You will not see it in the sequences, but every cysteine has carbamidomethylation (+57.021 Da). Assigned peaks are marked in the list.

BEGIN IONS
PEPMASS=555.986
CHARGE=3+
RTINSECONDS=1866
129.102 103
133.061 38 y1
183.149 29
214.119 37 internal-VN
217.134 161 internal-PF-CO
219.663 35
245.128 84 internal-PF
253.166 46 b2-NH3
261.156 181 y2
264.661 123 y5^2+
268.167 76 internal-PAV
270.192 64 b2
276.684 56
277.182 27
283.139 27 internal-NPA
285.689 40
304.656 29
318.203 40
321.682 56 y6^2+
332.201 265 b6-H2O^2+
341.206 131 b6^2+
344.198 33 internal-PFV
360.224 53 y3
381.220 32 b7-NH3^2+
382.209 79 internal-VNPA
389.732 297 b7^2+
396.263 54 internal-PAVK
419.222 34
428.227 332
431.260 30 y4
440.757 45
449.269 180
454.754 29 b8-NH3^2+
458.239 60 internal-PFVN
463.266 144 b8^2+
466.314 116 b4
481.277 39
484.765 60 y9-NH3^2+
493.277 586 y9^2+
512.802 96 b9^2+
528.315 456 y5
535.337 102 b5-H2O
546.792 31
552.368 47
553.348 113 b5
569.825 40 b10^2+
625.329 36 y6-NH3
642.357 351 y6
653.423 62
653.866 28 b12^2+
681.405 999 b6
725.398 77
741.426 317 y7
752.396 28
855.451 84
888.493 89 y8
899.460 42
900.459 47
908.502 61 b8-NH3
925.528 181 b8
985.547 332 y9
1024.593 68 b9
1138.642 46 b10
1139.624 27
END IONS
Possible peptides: {"IRPVSQPFVNPAVKN": "confident, 99%"}
Mods: none
Molecular formula: C76H124N22O20
Theoretical neutral mass: 1664.9362 Da
Bonds covered: 12 of 14
Precursor neutral mass: 1664.936 Da
Stretches of unproven order: I1-R2, P3-V4

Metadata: Sample conditions: run type: standard. Precursors were fragmented using HCD. Origin: chemical peptide synthesis.